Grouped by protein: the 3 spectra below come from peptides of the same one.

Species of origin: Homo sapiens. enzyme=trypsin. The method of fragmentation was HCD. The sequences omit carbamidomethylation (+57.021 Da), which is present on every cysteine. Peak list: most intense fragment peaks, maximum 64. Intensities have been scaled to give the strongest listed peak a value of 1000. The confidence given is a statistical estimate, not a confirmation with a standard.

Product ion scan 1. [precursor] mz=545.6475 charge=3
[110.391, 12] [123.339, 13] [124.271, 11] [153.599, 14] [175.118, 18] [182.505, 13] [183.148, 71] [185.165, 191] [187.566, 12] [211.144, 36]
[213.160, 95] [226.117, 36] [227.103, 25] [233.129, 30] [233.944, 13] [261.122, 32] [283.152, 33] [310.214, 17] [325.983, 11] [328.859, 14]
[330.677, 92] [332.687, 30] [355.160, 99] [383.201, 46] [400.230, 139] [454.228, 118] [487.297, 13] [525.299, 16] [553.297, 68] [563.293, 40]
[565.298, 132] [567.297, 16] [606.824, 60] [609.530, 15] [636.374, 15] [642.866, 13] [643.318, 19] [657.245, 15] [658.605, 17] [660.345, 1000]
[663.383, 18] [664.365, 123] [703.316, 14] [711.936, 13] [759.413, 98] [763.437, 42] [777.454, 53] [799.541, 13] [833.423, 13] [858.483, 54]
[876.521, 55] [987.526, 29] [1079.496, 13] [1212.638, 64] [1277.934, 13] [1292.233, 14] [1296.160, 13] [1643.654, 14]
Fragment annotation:
* 175.118 = y1
* 183.148 = internal LP-CO
* 185.165 = a2
* 211.144 = internal LP
* 213.160 = b2
* 226.117 = internal PQ
* 233.129 = internal PY-CO
* 261.122 = internal PY
* 310.214 = b3
* 330.677 = y5²⁺
* 355.160 = internal PQQ(+0.98)
* 383.201 = y3-NH3
* 400.230 = y3
* 454.228 = internal PQQ(+0.98)V
* 553.297 = internal PQQ(+0.98)VV
* 563.293 = y4
* 565.298 = internal PIPQQ(+0.98)
* 606.824 = y10²⁺
* 643.318 = y5-NH3
* 660.345 = y5
* 664.365 = internal PIPQQ(+0.98)V
* 759.413 = y6
* 777.454 = b7
* 858.483 = y7
* 876.521 = b8
* 987.526 = y8
* 1212.638 = y10
Ranked matches:
  VLPIPQQ(+0.98)VVPYPQR - 90%
  VLPIPQ(+0.98)QVVPYPQR - 5%
The site of the modification is ambiguous.

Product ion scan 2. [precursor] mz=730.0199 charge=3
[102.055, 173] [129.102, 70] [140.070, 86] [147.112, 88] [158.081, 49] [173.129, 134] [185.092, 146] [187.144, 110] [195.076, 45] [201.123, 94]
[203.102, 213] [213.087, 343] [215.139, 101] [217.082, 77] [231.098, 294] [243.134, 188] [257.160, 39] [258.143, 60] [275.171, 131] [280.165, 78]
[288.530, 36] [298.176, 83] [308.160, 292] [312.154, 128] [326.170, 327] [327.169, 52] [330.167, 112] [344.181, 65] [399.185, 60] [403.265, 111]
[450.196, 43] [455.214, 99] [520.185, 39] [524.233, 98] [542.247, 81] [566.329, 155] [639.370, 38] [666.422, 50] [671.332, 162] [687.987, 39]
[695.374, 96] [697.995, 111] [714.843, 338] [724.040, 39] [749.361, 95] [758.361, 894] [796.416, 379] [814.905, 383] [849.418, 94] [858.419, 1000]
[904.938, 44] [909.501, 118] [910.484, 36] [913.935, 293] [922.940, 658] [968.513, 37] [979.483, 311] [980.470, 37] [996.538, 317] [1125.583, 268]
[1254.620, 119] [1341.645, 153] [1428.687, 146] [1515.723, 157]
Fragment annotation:
* 102.055 = a1
* 129.102 = y1-H2O
* 147.112 = y1
* 173.129 = internal SL-CO
* 187.144 = internal TI-CO
* 201.123 = internal SL
* 203.102 = a2
* 213.087 = b2-H2O
* 215.139 = internal TI
* 217.082 = internal ES
* 231.098 = b2
* 243.134 = internal IE
* 257.160 = y2-H2O
* 258.143 = y2-NH3
* 275.171 = y2
* 312.154 = internal IES-H2O
* 326.170 = b3-H2O
* 330.167 = internal IES
* 344.181 = b3
* 403.265 = y3
* 455.214 = b4-H2O
* 542.247 = b5-H2O
* 566.329 = y4
* 671.332 = y11²⁺
* 695.374 = y5
* 714.843 = y12²⁺
* 749.361 = y13-H2O²⁺
* 758.361 = y13²⁺
* 796.416 = y6
* 814.905 = y14²⁺
* 849.418 = y15-H2O²⁺
* 858.419 = y15²⁺
* 909.501 = y7
* 913.935 = y16-H2O²⁺
* 922.940 = y16²⁺
* 979.483 = y17²⁺
* 996.538 = y8
* 1125.583 = y9
* 1254.620 = y10
* 1341.645 = y11
* 1428.687 = y12
* 1515.723 = y13
Ranked matches:
  ETIESLSSSEESITEYKQK - 99%

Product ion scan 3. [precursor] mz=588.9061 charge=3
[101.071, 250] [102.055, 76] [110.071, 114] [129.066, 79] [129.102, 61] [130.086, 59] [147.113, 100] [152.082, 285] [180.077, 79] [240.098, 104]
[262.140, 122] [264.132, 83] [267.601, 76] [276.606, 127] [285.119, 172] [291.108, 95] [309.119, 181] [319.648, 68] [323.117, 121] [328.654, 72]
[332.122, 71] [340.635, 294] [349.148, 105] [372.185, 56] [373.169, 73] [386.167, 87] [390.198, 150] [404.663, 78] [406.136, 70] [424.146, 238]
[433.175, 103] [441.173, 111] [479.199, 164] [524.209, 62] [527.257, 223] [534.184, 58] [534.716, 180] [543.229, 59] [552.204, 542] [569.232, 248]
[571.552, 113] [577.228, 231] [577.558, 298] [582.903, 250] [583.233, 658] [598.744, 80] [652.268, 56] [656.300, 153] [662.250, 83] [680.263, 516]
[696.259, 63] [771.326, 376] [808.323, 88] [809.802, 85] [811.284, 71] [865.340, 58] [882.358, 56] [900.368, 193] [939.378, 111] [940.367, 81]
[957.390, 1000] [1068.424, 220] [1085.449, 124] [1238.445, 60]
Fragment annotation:
* 101.071 = imm. Q
* 102.055 = imm. E
* 110.071 = imm. H
* 129.102 = y1-H2O
* 130.086 = y1-NH3
* 147.113 = y1
* 152.082 = a1
* 180.077 = b1
* 262.140 = y2
* 264.132 = y4²⁺
* 267.601 = b4-H2O²⁺
* 276.606 = b4²⁺
* 291.108 = b2-H2O
* 309.119 = b2
* 319.648 = y5-H2O²⁺
* 328.654 = y5²⁺
* 332.122 = b5-NH3²⁺
* 340.635 = b5²⁺
* 372.185 = y3-H2O
* 373.169 = y3-NH3
* 386.167 = y6²⁺
* 390.198 = y3
* 404.663 = b6²⁺
* 406.136 = b3-H2O
* 424.146 = b3
* 433.175 = b7²⁺
* 479.199 = y8²⁺
* 524.209 = a4
* 527.257 = y4
* 534.716 = y9-NH3²⁺
* 543.229 = y9²⁺
* 552.204 = b4
* 582.903 = parent-H2O³⁺
* 583.233 = parent-NH3³⁺
* 598.744 = y10-NH3²⁺
* 652.268 = a5
* 656.300 = y5
* 662.250 = b5-H2O
* 680.263 = b5
* 771.326 = y6
* 808.323 = b6
* 809.802 = b13²⁺
* 865.340 = b7
* 882.358 = y7-H2O
* 900.368 = y7
* 939.378 = y8-H2O
* 940.367 = y8-NH3
* 957.390 = y8
* 1068.424 = y9-NH3
* 1085.449 = y9
* 1238.445 = b10
Ranked matches:
  (+42.01)-HEDQQQGEDEHQDK - 99%

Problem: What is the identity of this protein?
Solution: Beta-casein (CSN2, P05814).

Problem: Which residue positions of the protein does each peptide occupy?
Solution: ETIESLSSSEESITEYKQK (17-35), HEDQQQGEDEHQDK (41-54), VLPIPQQVVPYPQR (176-189).

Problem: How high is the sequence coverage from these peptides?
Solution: Together they cover 47 out of 226 residues (21%).